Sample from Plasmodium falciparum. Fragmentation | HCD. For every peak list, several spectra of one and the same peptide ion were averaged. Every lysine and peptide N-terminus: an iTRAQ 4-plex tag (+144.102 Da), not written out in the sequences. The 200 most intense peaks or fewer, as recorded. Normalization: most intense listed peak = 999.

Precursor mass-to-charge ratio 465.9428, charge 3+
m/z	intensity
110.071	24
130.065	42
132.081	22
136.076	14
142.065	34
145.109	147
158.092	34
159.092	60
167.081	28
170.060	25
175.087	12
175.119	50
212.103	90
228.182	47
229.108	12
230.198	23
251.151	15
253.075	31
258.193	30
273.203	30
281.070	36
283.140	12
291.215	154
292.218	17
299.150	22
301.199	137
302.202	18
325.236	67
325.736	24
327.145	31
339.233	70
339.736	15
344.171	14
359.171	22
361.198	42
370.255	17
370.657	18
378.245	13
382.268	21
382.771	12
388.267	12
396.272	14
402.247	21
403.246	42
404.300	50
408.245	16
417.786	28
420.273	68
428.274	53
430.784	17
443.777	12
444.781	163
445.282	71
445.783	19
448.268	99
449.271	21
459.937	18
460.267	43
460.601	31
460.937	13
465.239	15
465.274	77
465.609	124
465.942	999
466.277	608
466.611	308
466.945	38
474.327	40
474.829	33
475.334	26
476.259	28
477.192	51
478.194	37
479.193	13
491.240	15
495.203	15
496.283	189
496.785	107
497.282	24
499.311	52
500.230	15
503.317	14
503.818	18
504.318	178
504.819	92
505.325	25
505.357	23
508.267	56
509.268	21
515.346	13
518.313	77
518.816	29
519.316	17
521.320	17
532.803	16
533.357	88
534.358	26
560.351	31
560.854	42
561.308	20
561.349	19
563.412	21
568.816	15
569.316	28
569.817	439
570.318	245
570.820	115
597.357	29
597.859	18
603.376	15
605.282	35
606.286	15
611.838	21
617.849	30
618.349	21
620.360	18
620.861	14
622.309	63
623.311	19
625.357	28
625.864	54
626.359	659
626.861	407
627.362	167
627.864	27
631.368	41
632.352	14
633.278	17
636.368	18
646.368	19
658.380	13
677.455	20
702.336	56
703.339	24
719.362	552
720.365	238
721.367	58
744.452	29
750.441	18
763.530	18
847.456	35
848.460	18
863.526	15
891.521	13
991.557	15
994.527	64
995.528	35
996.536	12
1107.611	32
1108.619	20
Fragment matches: y1+ +R = 175.12 | y2+ +W = 361.20 | y3+ +F = 508.27 | y4+ +N = 622.31 | y5+ +P = 719.36 | y6+ +K = 991.56 | y6++ = 496.28 | y7++ +F = 569.82 | b1+ +I = 258.19 | b3+ +FK = 677.46 | b3++ = 339.23 | b5++ +PN = 444.78 | b6++ +F = 518.31 | y1-NH3+ = 158.09 | y2-NH3+ = 344.17 | y3-NH3+ = 491.24 | y4-NH3+ = 605.28 | y5-NH3+ = 702.34 | y7-NH3++ = 561.31 | a1+ = 230.20 | precursor-H2O+++ = 459.94 | precursor-NH3+++ = 460.27 | precursor+++ = 465.94 | int(PNF) = 359.17 | int(FKPN) = 631.37 | immonium W = 159.09 | whole tag = 145.11 | b3++ isotope = 339.74 | b5++ isotope = 445.28 | b5++ 2nd isotope = 445.78 | precursor-NH3+++ isotope = 460.60 | precursor-NH3+++ 2nd isotope = 460.94 | precursor+++ isotope = 466.28 | precursor+++ 2nd isotope = 466.61 | precursor+++ 3rd isotope = 466.95 | y6++ isotope = 496.79 | y6++ 2nd isotope = 497.28 | y3+ isotope = 509.27 | b6++ isotope = 518.82 | b6++ 2nd isotope = 519.32 | y7++ isotope = 570.32 | y7++ 2nd isotope = 570.82 | y4-NH3+ isotope = 606.29 | y4+ isotope = 623.31 | y5-NH3+ isotope = 703.34 | y5+ isotope = 720.37 | y5+ 2nd isotope = 721.37
Candidate: IFKPNFWR
Chance of being right: 99%
Modifications: only the fixed ones
Monoisotopic mass: 1394.8067 Da
Matched intensity: 54%
Bond coverage: 7 of 7